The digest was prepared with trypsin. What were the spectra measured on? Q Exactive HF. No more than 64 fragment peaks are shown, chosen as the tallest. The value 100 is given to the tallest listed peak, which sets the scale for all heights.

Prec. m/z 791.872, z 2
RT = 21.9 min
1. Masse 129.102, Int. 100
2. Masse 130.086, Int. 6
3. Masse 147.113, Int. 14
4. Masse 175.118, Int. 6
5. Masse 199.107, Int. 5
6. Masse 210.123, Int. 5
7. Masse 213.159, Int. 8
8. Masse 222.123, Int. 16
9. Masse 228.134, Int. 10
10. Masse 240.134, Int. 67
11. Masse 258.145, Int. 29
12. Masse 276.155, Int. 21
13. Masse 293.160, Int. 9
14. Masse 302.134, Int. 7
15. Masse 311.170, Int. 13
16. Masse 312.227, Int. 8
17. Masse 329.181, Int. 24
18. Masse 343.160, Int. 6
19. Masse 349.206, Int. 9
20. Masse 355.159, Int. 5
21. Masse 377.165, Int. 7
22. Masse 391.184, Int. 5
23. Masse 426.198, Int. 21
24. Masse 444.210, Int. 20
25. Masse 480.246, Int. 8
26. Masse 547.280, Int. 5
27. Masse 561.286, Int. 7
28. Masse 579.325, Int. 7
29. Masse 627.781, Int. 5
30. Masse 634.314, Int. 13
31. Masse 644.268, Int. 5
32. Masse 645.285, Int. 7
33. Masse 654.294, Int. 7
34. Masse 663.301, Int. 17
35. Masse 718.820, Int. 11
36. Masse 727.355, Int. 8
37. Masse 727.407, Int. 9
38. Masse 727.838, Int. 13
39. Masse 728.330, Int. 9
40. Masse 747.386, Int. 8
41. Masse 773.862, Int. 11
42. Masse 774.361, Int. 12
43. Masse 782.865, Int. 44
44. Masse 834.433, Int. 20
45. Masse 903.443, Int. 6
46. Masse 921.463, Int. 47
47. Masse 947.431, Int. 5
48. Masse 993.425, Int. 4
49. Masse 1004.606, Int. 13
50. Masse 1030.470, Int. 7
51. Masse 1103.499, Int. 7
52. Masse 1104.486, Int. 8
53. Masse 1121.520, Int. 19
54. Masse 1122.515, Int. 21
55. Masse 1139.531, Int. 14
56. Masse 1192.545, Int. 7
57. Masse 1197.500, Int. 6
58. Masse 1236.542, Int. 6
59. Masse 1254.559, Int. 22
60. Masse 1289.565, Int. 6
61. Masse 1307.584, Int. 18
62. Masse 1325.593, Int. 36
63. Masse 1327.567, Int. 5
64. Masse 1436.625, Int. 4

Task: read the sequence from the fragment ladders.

The 2+ precursor ion, m/z 791.872, has neutral mass 1581.729 Da.

Starting from water plus a proton (19.018), the y series reads from the C-terminus:
y1 147.113: +128.095 = K
y2 276.155: +129.042 = E
y3 391.184: +115.029 = D
y4 547.280: +156.096 = R
y5 634.314: +87.034 = S
y7 834.433: +200.119 = a gap consistent with L/I + S, or T + V
y8 921.463: +87.030 = S
y? 1139.531: +218.068 = a gap consistent with A + M(+15.99), or M + S
y? 1254.559: +115.028 = D
y? 1325.593: +71.034 = A
Difference between MH+ and the last y ion: 257.14 = a gap consistent with E + K, or R + T

b series read N-terminus first; origin at a proton (1.007):
b2 258.145: +257.138 = a gap consistent with E + K, or R + T
b3 329.181: +71.036 = A
b4 444.210: +115.029 = D
b? 1307.584: +863.374 = an open gap
b? 1436.625: +129.041 = E
Last b ion to whole peptide (MH+, less water): 128.10 = K

Reading, N- to C-terminus: {257.138}AD{218.068}S{200.119}SRDEK (unresolved stretches are given as masses).

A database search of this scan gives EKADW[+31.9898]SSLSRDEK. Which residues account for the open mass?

EK weighs 257.138, for the gap of 257.138.
W[+31.9898] weighs 218.069, for the gap of 218.068.
SL weighs 200.116, for the gap of 200.119.
Peptide mass: 1581.727 Da (calculated).

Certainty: highly likely, 90%
Fragment matches: 129.102: y1-H2O, 130.086: y1-NH3, 147.113: y1, 240.134: b2-H2O, 258.145: b2, 276.155: y2, 311.170: b3-H2O, 329.181: b3, 391.184: y3, 426.198: b4-H2O, 444.210: b4, 547.280: y4, 627.781: y10^2, 634.314: y5, 644.268: b5-H2O, 645.285: b11-H2O^2, 654.294: b11^2, 663.301: y11^2, 718.820: b12^2, 727.355: y12^2, 782.865: prec-H2O^2, 834.433: y7, 921.463: y8, 1121.520: y9-H2O, 1122.515: y9-NH3, 1139.531: y9, 1236.542: y10-H2O, 1254.559: y10, 1289.565: b11-H2O, 1307.584: b11, 1325.593: y11, 1436.625: b12